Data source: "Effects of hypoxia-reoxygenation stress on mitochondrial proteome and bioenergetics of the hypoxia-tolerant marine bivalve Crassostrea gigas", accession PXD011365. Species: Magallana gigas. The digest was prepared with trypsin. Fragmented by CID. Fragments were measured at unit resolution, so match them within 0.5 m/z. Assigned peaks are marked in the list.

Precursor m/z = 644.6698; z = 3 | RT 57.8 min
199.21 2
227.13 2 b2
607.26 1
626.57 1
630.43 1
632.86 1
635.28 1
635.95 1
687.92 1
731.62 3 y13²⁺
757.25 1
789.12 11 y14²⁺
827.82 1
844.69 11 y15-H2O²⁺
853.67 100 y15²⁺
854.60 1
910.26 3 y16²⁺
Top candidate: LIEDSDINTADITDRLK [fairly confident, 90%]
Molecular formula: C81H138N22O32 | Calculated mass: 1930.9848 Da | Precursor mass error: +1.5 ppm | Matched intensity: 90% | Bonds covered: 4 of 16 | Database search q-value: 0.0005